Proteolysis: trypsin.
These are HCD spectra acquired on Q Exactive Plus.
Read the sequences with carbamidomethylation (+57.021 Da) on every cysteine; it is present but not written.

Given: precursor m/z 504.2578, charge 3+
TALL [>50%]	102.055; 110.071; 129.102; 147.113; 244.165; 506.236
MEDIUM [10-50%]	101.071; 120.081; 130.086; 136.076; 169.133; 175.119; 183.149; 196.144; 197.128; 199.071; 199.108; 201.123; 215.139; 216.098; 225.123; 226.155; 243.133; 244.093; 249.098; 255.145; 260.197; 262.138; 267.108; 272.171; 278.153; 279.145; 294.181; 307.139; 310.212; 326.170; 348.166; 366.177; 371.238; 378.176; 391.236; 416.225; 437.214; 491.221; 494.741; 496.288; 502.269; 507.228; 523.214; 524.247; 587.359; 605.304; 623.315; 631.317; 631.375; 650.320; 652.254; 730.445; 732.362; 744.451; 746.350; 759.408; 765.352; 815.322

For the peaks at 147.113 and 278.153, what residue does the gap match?
The spacing comes out at 131.040. That corresponds to methionine (M), residue mass 131.040.

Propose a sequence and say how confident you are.
HEVASVEGDPVIMK
Match confidence: almost certain

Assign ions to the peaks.
y1-H2O 129.102
imm(H) 110.071
y1 147.113
imm(E) 102.055
b5-H2O 506.236
y5 587.359
b5 524.247
b2-H2O 249.098
b2 267.108
y1-NH3 130.086
y2 278.153
y3 391.236
b6-H2O 605.304
b3 366.177
b4 437.214
internal PVI 310.212
y7 759.408
b3-H2O 348.166
b6 623.315
y5++ 294.181